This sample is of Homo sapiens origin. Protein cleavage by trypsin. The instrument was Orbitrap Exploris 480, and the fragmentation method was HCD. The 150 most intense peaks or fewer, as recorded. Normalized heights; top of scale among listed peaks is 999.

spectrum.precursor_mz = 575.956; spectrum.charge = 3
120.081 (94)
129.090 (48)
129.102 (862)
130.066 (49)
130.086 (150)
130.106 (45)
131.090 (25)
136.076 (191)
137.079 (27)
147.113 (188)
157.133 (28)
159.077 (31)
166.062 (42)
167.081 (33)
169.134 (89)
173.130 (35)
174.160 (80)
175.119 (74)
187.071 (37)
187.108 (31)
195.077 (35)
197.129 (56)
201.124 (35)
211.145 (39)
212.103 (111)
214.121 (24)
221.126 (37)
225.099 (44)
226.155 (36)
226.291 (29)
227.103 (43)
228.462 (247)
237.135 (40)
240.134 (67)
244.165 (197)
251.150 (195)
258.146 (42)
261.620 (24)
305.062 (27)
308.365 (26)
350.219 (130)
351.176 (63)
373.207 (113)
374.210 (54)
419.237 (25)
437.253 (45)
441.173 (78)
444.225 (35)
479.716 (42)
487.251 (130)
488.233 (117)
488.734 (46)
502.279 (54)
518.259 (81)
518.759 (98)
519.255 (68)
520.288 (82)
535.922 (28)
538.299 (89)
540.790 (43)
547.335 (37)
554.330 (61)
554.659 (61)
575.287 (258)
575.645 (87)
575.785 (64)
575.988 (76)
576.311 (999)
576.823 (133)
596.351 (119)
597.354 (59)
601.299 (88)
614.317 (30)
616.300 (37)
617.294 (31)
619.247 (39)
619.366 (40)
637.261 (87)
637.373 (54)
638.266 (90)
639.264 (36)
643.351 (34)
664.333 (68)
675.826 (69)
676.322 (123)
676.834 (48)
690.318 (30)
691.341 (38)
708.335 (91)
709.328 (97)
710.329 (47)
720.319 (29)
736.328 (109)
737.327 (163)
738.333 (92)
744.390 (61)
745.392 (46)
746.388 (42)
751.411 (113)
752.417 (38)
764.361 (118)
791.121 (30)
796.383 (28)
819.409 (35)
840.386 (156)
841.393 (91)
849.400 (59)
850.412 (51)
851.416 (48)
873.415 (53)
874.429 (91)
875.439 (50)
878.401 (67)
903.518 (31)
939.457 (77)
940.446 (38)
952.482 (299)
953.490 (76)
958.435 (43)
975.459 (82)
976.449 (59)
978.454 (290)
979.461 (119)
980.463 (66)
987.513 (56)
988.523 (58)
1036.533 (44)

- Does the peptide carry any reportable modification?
  No, nothing to report.

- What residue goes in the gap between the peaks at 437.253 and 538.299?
  A gap of 101.046 fits threonine (T), residue mass 101.048.

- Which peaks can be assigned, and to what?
  y1 +K 147.113, y2 +P 244.165, y3 +E 373.207, y3++ 187.108, y5 +GG 487.251, y6 +N 601.299, y7 +Y 764.361, y8 +N 878.401, y9 +P 975.459, y9++ 488.233, b2 +IH 251.150, b3 +V 350.219, b4 +S 437.253, b5 +T 538.299, b6 +V 637.373, b7 +N 751.411, y1-H2O 129.102, y1-NH3 130.086, y2-H2O 226.155, y9-NH3 958.435, y9-NH3++ 479.716, b4-H2O 419.237, b5-H2O 520.288, b6-H2O 619.366, immonium Y 136.076, y1-H2O iso1 130.106, y1-NH3 iso1 131.090, immonium Y iso1 137.079, y3 iso1 374.210, y9++ iso1 488.734, b7 iso1 752.417

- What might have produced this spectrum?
  1. IHVSTVNPNYNGGEPK, probability 0.99
Apparently also in the isolation window: DRDYSVLEKENPEK/3 at m/z 574.62, with b5 637.261, b6 736.328, y6 744.390, b8 978.454